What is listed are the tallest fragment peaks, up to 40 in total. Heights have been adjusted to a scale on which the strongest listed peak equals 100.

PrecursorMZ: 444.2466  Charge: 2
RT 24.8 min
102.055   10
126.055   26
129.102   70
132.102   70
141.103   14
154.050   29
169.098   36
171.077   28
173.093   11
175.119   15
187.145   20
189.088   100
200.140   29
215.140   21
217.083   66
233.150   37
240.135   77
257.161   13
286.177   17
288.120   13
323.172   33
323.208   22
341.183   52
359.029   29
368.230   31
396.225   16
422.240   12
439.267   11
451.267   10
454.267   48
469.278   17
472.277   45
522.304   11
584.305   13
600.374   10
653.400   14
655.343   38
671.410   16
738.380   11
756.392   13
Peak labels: 102.06 is immonium E | 132.10 is y1+ | 141.10 is int. PA-CO | 169.10 is int. PA | 173.09 is int. AT | 189.09 is a2+ | 200.14 is int. AK | 215.14 is y2-H2O+ | 217.08 is b2+ | 233.15 is y2+ | 240.14 is int. PAA | 286.18 is y3-H2O+ | 288.12 is b3+ | 341.18 is int. PAAT | 368.23 is int. AKPA | 454.27 is y5-H2O+ | 472.28 is y5+ | 584.31 is b6+ | 600.37 is y6+ | 653.40 is y7-H2O+ | 655.34 is b7+ | 671.41 is y7+ | 738.38 is b8-H2O+ | 756.39 is b8+
Peptide matches:
  SEAKPAATI | 99%
Chemical formula: C38H66N10O14
Monoisotopic mass: 886.4760 Da
Precursor error: +3.0 ppm
Organism: Homo sapiens
Measured neutral mass: 886.479 Da
Order not fixed by the main ion series: S1-E2, P5-A6

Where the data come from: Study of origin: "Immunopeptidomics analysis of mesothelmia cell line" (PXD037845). Sampled organism(s): Homo sapiens. Digestion protocol: none (no protease). Analysis was carried out on Orbitrap Fusion.